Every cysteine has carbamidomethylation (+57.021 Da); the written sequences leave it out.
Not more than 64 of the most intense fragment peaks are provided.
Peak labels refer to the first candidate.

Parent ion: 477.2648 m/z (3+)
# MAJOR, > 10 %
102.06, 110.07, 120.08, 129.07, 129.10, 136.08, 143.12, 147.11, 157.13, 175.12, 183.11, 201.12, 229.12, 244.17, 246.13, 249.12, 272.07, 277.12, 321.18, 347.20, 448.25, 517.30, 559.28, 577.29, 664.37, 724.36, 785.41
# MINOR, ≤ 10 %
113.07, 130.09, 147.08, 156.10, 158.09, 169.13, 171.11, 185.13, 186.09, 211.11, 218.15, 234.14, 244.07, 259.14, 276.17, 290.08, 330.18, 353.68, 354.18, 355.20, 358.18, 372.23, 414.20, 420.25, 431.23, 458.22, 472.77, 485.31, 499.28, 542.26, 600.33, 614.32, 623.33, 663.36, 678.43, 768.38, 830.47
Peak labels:
- y(1) +K, 147.11
- y(2) +A, 218.15
- y(6), 678.43
- y(8)(2+) +HE, 472.77
- b(2) +AL, 185.13
- b(6), 623.33
- y(1)-H2O, 129.10
- y(1)-NH3, 130.09
- y(2)-NH3, 201.12
- y(11)-H2O(2+), 614.32
- a(2), 157.13
- imm(E), 102.06
- imm(H), 110.07
Putative peptide: ALEATHEPLHIAK
Certainty: very high, 99%
Modifications: none | Elemental formula: C64H104N18O19 | Precursor error: +0.0 ppm | Cleavages seen: 6 of 12 | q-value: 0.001

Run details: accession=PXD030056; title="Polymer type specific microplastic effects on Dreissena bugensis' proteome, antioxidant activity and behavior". In terms of species, the sample is from Dreissena rostriformis bugensis. Recorded for this sample: material: digestive gland. The sample was digested using trypsin. These spectra were measured on Q Exactive HF-X.